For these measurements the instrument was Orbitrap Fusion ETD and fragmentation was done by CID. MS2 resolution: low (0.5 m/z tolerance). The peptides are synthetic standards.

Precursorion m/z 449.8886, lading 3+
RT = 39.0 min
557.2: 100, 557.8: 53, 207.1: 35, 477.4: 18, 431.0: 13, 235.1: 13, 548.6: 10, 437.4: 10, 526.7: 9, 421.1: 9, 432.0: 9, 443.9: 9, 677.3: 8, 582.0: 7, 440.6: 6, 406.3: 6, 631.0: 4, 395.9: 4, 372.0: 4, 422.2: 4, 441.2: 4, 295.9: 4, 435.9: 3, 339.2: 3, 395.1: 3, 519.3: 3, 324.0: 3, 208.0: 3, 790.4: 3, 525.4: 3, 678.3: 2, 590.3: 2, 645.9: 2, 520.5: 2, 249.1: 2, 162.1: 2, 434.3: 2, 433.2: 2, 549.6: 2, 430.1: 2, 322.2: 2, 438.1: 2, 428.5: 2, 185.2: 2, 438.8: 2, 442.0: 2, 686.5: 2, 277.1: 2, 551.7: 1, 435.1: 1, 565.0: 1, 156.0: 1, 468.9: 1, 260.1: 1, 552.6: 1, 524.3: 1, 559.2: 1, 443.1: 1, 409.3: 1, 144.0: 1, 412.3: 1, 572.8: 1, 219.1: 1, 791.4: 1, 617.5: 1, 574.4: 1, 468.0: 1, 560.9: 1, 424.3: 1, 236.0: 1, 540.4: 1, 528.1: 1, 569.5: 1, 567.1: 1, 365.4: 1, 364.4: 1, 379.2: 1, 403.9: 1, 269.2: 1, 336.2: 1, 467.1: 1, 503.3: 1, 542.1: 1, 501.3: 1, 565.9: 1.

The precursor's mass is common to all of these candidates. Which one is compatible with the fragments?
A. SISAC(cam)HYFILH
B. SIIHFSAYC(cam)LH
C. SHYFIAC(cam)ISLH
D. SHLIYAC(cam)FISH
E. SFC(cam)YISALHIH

Choose E, SFC(cam)YISALHIH. Matched b and y ions by option: 6 for A, 5 for B, 7 for C, 3 for D and 18 for E.

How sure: 0.99
Fragment annotation:
519.3,y4
590.3,y5
677.3,y6
339.2,y6(2+)
790.4,y7
395.9,y7(2+)
477.4,y8(2+)
557.2,y9(2+)
631.0,y10(2+)
421.1,y10(3+)
235.1,b2
395.1,b3
548.6,y9-H2O(2+)
207.1,a2
443.9,prec-H2O(3+)
678.3,y6 M+1
791.4,y7 M+1